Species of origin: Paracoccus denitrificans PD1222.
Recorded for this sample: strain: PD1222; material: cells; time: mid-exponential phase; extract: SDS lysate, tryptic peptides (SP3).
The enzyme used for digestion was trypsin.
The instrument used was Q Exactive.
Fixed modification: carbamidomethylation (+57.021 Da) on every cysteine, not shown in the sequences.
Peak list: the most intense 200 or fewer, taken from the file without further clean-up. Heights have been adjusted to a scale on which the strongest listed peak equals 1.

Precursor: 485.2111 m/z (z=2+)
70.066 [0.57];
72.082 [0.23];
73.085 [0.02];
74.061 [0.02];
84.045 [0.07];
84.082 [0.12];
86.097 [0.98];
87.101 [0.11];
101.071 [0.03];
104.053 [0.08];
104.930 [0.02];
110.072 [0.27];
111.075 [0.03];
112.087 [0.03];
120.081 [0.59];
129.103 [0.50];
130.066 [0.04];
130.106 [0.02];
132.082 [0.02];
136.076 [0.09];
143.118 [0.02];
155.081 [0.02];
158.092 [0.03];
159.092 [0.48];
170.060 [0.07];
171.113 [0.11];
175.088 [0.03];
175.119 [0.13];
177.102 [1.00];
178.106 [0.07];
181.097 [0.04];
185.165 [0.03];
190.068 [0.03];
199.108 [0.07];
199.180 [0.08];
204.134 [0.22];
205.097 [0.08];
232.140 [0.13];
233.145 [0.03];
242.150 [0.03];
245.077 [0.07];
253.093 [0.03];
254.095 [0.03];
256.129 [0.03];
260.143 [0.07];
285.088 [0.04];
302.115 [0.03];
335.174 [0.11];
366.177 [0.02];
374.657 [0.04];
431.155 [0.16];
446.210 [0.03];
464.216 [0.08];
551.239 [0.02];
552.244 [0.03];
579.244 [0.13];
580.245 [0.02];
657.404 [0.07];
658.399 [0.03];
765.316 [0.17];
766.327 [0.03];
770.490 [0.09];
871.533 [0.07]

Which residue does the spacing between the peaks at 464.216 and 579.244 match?
With a residue mass of 115.027, aspartate (D) matches the gap of 115.028.

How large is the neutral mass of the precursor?
From (m/z − 1.00728) × 2 we get 968.408 Da.

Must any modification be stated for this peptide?
No, none.

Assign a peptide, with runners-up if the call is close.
{"GFWDEMKG": "99%"}

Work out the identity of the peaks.
imm. E-H2O 84.045; imm. K-NH3 84.082; imm. M 104.053; imm. F 120.081; imm. W 159.092; a2 177.102; a2 iso1 178.106; y2 204.134; b2 205.097; y3 335.174; int(WDE) 431.155; y4-H2O 446.210; y4 464.216; y5 579.244; y5 iso1 580.245; y6 765.316

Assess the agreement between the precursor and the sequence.
Since the calculated m/z is 485.2104, the error works out to +1.5 ppm.

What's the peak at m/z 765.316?
m/z 765.316 is assigned as y6, that is, the last 6 residues (WDEMKG), charge 1+.